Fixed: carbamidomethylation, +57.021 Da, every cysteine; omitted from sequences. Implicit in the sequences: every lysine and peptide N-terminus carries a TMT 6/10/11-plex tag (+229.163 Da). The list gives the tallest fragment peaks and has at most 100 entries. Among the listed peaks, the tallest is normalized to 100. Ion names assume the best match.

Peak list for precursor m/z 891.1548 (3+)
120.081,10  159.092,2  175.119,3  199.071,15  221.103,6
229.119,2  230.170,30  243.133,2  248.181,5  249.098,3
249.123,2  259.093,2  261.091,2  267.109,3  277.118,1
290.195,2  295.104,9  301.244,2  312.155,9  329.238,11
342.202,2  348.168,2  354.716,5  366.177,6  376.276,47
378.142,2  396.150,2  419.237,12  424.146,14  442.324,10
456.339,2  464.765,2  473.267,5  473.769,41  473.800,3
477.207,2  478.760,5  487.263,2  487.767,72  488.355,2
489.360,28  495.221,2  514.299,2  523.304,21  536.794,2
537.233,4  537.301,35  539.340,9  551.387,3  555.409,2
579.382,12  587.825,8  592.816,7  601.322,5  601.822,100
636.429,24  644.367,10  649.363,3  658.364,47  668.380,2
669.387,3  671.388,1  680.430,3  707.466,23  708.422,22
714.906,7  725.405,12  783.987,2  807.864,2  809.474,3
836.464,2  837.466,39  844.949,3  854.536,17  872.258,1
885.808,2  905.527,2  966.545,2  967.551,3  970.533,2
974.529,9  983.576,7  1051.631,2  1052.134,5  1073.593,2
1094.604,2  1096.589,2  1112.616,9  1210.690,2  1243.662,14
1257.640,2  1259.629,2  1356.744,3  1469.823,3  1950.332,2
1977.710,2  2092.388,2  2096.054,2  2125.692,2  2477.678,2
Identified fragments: 376.276 -> y(1)+ +K | 489.360 -> y(2)+ +L | 636.429 -> y(3)+ +F | 707.466 -> y(4)+ +A | 854.536 -> y(5)+ +F | 983.576 -> y(6)+ +E | 1112.616 -> y(7)+ +E | 1243.662 -> y(8)+ +M | 1356.744 -> y(9)+ +L | 1469.823 -> y(10)+ +L | 329.238 -> b(1)+ +V | 442.324 -> b(2)+ +L | 579.382 -> b(3)+ +H | 290.195 -> b(3)++ | 708.422 -> b(4)+ +E | 354.716 -> b(4)++ | 837.466 -> b(5)+ +E | 419.237 -> b(5)++ | 974.529 -> b(6)+ +H | 487.767 -> b(6)++ | 1073.593 -> b(7)+ +V | 537.301 -> b(7)++ | 601.822 -> b(8)++ +E | 658.364 -> b(9)++ +L | 714.906 -> b(10)++ +L | 844.949 -> b(12)++ +ME | 966.545 -> y(6)-NH3+ | 1094.604 -> y(7)-H2O+ | 478.760 -> b(6)-H2O++ | 592.816 -> b(8)-H2O++ | 649.363 -> b(9)-H2O++ | 301.244 -> a(1)+ | 551.387 -> a(3)+ | 680.430 -> a(4)+ | 809.474 -> a(5)+ | 229.119 -> VE internal | 243.133 -> EL internal | 249.098 -> HE-H2O internal | 249.123 -> EF-CO internal | 259.093 -> EE internal | 261.091 -> ME internal | 267.109 -> HE internal | 277.118 -> EF internal | 342.202 -> VEL internal | 348.168 -> EHV-H2O internal | 366.177 -> EHV internal | 378.142 -> HEE-H2O internal | 396.150 -> HEE internal | 495.221 -> EEHV internal | 120.081 -> immonium F | 230.170 -> whole tag
Putative IDs:
1. VLHEEHVELLMEEFAFLK, secure
Modifications: only the fixed ones
Calculated mass: 2670.4497 Da
Share of listed intensity explained: 73%
Backbone bonds with an ion: 17 of 17
Species: Homo sapiens
Measured neutral mass: 2670.443 Da

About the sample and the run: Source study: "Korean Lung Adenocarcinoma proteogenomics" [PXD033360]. The sample under study is from Homo sapiens. Conditions of this sample: material: lung tissue; clinical group: never-smoker lung adenocarcinoma without EGFR or ALK alteration; extract: tryptic peptides, high-pH reversed-phase fraction, global proteome; fraction: 21. Digestion protease: trypsin. The fragmentation method was HCD, and the measurements were made on Q Exactive.